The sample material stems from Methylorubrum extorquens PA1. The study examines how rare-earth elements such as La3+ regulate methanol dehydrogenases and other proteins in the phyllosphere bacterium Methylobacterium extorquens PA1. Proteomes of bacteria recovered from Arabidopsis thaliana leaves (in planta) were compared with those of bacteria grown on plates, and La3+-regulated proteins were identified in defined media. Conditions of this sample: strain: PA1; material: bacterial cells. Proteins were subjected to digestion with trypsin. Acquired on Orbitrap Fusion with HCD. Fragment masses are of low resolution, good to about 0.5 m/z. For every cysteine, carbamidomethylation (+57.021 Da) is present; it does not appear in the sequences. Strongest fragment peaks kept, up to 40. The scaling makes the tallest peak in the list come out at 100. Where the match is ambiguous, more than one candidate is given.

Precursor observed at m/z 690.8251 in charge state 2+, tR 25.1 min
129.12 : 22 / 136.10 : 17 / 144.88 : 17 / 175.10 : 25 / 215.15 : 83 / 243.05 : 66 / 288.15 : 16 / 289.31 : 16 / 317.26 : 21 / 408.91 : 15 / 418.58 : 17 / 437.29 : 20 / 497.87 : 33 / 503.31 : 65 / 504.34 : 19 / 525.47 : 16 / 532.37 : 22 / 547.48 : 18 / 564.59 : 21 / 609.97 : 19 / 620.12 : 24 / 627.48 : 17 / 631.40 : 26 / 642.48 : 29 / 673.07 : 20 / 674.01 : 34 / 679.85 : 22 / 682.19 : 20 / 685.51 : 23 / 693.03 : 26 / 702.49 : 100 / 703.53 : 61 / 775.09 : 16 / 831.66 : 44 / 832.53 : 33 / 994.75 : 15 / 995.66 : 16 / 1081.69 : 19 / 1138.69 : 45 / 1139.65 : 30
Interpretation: LEGSYEAQGEAAR
Chance of being right: 99%
Modified residues: none
Formula: C57H89N17O23
Monoisotopic mass: 1379.6317 Da
Explained intensity: 56%
Bond coverage: 9 of 12
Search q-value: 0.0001
Precursor neutral mass: 1379.636 Da
Residues the ladder does not order: L1-E2, G9-E10
Fragment matches: 136.10 [immonium Y]; 175.10 [y1]; 215.15 [a2]; 243.05 [b2]; 317.26 [y3]; 497.87 [y9++]; 503.31 [y5]; 504.34 [y5 13C]; 532.37 [b5-H2O]; 631.40 [y6]; 682.19 [parent-H2O++]; 702.49 [y7]; 831.66 [y8]; 994.75 [y9]; 1081.69 [y10]; 1138.69 [y11]; 1139.65 [y11 13C]